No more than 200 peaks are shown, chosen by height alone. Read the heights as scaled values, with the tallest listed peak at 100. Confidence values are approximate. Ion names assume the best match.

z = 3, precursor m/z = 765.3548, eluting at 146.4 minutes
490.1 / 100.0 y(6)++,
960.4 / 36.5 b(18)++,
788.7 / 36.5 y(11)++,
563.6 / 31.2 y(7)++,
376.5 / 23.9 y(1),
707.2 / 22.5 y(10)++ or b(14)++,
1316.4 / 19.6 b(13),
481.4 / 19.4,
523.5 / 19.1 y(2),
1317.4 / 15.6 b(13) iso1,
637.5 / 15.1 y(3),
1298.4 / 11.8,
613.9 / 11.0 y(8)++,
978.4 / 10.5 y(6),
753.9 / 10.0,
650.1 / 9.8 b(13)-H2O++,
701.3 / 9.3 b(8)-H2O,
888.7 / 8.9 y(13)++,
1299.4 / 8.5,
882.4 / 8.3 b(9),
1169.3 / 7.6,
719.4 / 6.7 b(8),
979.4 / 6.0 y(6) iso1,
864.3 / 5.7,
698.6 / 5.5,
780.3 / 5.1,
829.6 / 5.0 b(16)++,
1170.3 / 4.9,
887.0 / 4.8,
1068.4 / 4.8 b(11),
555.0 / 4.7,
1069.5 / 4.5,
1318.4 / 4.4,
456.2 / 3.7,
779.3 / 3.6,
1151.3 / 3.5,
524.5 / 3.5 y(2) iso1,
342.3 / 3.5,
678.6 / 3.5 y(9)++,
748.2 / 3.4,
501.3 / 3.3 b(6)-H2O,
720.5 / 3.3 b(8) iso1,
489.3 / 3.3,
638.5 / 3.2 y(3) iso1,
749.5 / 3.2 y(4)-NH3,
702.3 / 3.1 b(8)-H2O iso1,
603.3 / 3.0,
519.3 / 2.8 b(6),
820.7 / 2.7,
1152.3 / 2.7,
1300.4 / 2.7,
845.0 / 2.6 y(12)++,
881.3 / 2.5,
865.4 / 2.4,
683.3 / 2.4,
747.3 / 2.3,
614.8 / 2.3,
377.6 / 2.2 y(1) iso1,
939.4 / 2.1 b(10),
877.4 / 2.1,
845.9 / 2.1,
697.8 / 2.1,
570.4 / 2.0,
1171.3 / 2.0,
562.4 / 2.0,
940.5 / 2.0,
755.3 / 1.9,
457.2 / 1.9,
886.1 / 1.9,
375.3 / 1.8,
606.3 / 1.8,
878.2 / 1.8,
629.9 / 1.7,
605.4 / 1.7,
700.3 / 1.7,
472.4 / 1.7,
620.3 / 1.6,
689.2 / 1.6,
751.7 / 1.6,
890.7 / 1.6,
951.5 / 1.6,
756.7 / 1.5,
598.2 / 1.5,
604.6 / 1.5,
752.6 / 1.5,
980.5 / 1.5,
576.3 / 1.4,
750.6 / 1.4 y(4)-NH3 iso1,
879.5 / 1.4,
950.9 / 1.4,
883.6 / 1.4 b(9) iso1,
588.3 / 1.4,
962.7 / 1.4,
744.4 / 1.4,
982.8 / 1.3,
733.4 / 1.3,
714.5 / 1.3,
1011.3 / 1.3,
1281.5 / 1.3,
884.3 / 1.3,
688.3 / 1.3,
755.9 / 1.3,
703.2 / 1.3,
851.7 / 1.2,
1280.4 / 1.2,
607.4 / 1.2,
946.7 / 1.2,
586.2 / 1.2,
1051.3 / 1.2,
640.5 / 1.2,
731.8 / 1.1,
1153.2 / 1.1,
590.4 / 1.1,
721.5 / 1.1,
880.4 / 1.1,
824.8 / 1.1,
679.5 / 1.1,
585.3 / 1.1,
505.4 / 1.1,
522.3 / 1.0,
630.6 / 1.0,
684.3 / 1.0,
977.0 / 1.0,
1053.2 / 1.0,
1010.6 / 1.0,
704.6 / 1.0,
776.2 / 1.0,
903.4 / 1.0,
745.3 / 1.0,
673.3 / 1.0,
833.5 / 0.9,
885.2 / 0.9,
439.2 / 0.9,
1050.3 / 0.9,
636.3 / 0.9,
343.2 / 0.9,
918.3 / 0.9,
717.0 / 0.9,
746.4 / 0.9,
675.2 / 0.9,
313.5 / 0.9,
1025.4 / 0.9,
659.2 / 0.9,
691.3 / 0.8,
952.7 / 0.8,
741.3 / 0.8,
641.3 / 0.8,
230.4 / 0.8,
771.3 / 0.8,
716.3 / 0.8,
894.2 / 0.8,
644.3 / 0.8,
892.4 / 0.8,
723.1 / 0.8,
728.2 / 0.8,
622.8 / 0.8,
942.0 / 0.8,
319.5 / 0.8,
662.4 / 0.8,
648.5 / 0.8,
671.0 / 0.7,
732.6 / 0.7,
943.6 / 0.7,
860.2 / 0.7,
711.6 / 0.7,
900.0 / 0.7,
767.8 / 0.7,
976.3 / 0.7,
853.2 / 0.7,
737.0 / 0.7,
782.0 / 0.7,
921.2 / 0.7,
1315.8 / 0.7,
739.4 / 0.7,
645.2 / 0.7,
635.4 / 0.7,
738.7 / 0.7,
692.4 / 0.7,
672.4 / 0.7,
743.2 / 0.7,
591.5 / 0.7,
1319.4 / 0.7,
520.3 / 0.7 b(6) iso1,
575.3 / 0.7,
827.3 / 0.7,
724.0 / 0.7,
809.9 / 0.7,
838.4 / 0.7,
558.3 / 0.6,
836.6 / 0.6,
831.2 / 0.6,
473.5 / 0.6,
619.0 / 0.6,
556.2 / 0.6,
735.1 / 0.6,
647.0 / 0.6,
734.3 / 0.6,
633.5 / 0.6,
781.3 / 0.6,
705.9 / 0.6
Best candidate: DGTGGMSIYGETFPDENFK[TMT6plex] (almost certain)
Mods: a TMT 6/10/11-plex tag on K19 | Molecular formula: C98[13C]4H149N22[15N]O35S | Monoisotopic mass: 2293.0412 Da | Precursor mass error: +0.6 ppm | Bonds covered: 11 of 18 | From protein: Peptidyl-prolyl cis-trans isomerase C (Ppic, P30412) | Position in protein: 105-123 | Species: Mus musculus | Measured neutral mass: 2293.043 Da | Order not fixed by the main ion series: D1-M6, P14-E16

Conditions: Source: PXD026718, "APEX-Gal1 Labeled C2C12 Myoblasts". Sample organism: Mus musculus. Lysate methanol-precipitated, dissolved in urea, reduced with TCEP, alkylated with iodoacetamide, biotinylated proteins enriched on streptavidin beads, trypsin digested, TMT labeled and pooled; EASY PepMap RSLC C18 nanoLC on Orbitrap Fusion Tribrid. Sample details: strain: C2C12; material: myoblast cells; treatment: APEX-galectin-1 proximity labeling; extract: streptavidin enrichment of biotinylated proteins. Proteolysis was carried out with trypsin. Acquired on Orbitrap Fusion with CID. Low-resolution MS/MS; allow 0.5 m/z on fragment masses.